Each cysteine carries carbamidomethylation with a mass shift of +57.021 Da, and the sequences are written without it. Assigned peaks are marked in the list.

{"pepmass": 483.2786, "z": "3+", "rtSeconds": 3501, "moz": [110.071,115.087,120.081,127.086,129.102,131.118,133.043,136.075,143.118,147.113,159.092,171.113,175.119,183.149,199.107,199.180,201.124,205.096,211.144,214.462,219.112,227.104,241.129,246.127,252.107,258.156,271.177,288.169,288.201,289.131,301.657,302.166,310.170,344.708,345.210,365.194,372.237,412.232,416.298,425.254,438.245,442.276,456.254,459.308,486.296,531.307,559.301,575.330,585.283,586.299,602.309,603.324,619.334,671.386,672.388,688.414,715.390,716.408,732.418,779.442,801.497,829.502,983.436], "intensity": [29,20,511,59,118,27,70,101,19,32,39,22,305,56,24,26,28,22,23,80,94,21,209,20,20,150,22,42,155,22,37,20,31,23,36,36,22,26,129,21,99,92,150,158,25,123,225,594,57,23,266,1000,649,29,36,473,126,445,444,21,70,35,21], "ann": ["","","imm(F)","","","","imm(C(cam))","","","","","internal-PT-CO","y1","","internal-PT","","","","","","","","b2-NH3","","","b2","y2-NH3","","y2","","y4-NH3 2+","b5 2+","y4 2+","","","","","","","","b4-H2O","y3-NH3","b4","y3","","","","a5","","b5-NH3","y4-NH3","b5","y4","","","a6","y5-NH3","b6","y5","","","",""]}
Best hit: TRPTFILCK[Carbamyl]LR (confidence 0.90)
Precursor mass error: +0.7 ppm | Bonds covered: 8 of 10 | Protein match: Transglutaminase-like domain-containing protein (DPMN_165243, A0A9D4EVQ6) | Position in protein: 396-406 | Organism: Dreissena polymorpha | Observed mass: 1446.814 Da | Order not shown by the fragments: T1-R2, P3-T4

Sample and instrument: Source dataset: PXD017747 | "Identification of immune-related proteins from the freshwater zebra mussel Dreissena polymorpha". Taxon: Dreissena polymorpha. The proteins had been digested by trypsin. Instrument: Q Exactive HF.